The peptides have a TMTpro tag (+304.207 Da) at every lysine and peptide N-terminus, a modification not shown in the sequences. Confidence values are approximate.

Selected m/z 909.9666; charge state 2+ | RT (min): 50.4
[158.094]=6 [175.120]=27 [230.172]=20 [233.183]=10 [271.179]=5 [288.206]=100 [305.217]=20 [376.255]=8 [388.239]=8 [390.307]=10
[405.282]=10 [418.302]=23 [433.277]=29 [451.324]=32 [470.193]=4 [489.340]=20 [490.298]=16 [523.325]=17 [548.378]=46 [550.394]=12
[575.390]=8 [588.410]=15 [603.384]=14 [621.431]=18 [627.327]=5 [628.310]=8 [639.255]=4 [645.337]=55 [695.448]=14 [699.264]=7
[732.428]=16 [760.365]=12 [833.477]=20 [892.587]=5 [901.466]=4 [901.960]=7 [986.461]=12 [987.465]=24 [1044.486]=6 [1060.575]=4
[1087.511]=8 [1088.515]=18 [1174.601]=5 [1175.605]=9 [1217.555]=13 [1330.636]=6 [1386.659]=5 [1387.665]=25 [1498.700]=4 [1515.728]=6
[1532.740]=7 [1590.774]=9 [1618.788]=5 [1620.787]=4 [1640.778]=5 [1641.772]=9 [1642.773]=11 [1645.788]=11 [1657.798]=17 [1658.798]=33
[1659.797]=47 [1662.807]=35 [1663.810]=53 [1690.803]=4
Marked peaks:
y1	175.12
y2	288.21
y5	645.34
y6	760.37
y8	986.46
y9	1087.51
y12	1386.66
b1	433.28
b2	490.30
b3	603.38
b4	732.43
b5	833.48
b8	1174.60
y1-NH3	158.09
y2-NH3	271.18
y5-H2O	627.33
y5-NH3	628.31
a1	405.28
a3	575.39
internal PEDQ	470.19
internal PEDQND	699.26
tag ion	305.22
Proposed peptides:
* QGIETPEDQNDLR | confident
Cleavages seen: 9 of 12 | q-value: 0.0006 | Protein match: Splicing factor 1 (Sf1, Q64213) | Organism: Mus musculus | Observed mass: 1817.919 Da | Order not shown by the fragments: P6-E7, Q9-D11

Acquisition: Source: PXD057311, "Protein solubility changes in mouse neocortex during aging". organism=Mus musculus. Sample conditions: run type: fraction series; material: neocortex; fraction: basic pH fraction 20. Digestion of the proteins employed trypsin. Fragmentation was carried out by HCD, with Orbitrap Exploris 480 as the instrument.